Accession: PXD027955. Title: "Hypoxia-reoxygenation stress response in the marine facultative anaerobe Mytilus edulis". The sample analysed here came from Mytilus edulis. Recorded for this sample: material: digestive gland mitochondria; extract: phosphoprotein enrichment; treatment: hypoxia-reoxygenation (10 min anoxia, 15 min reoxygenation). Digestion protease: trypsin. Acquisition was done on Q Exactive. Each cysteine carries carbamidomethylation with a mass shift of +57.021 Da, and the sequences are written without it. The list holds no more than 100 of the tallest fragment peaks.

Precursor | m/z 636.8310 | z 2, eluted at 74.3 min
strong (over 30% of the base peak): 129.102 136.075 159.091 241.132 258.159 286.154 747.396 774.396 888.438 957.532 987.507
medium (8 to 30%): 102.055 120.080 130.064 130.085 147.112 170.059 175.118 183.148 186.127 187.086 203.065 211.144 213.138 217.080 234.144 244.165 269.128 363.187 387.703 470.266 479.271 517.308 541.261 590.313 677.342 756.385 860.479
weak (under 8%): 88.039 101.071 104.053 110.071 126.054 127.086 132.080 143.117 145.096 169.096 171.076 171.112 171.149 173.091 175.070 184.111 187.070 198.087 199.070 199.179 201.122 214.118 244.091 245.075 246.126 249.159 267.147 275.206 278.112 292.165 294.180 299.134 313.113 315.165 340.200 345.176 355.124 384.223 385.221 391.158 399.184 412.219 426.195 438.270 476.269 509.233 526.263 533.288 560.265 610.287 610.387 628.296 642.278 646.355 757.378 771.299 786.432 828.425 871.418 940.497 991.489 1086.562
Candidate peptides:
* WVVNPSGGLESK, probability 99%
Calculated mass: 1271.6510 Da | Precursor error: -2.8 ppm | Explained intensity: 45% | Cleavages seen: 10 of 11 | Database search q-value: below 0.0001 | Protein match: SCP2 (MEDL_53388, A0A8S3UEM4) | Location: 171-182 | Organism: Mytilus edulis
Peak identities:
- y(1), 147.112
- y(2), 234.144
- y(3), 363.187
- y(4), 476.269
- y(5), 533.288
- y(6), 590.313
- y(7), 677.342
- y(8), 774.396
- y(8)++, 387.703
- y(9), 888.438
- y(10), 987.507
- b(2), 286.154
- b(3), 385.221
- y(1)-H2O, 129.102
- y(1)-NH3, 130.085
- y(3)-H2O, 345.176
- y(8)-H2O, 756.385
- y(9)-NH3, 871.418
- a(2), 258.159
- internal-NPS, 299.134
- internal-SGGL, 315.165
- internal-PSGGL, 412.219
- internal-PSGGLE, 541.261
- imm(E), 102.055
- imm(W), 159.091